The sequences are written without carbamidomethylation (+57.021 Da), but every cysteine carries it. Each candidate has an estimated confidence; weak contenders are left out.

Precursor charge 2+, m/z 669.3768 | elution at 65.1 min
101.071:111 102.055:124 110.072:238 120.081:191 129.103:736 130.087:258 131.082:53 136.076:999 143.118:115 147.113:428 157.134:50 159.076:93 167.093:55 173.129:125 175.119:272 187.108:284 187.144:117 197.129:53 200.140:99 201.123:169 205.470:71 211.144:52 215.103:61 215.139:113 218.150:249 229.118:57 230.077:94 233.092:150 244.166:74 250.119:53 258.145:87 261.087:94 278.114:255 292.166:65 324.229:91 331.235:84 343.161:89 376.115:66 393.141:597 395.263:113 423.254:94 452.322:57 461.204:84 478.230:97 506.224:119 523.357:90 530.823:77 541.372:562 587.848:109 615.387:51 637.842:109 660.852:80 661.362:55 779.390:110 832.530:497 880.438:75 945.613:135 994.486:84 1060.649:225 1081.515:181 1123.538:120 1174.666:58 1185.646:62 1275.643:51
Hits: {"YNDIYKPLLAK": "99%"}
Mass error: -0.0 ppm
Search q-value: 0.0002
From protein: Nucleosome assembly protein 1-like 5 (NAP1L5, Q96NT1)
Residues: 109-119
Organism: Homo sapiens
Neutral mass: 1336.739 Da
Residues whose order the peaks leave open: Y5-K6, P7-L8
Fragment assignments: y1 = 147.113 | y2 = 218.150 | y3 = 331.235 | y5 = 541.372 | y7 = 832.530 | y8 = 945.613 | y9 = 1060.649 | y9++ = 530.823 | y10++ = 587.848 | b2 = 278.114 | b3 = 393.141 | b4 = 506.224 | y1-H2O = 129.103 | y1-NH3 = 130.087 | y2-H2O = 200.140 | y2-NH3 = 201.123 | b2-NH3 = 261.087 | b3-NH3 = 376.115 | a2 = 250.119 | a4 = 478.230 | int. PL = 211.144 | int. DI = 229.118 | int. ND = 230.077 | int. YK = 292.166 | int. PLL = 324.229 | int. NDI = 343.161 | int. PLLA = 395.263 | int. KPLL = 452.322 | Y immonium = 136.076

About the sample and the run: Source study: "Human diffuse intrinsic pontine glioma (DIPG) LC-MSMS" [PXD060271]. The sample was taken from Homo sapiens. Whole cell lysates pulled down with anti-Flag affinity gel; eluates run on SDS-PAGE, Coomassie-stained, all bands excised and in-gel digested; LC-MS/MS on Q Exactive HF; proteins searched against human UniProt at 1% FDR. Proteins were proteolysed with trypsin. These are HCD spectra acquired on Q Exactive HF.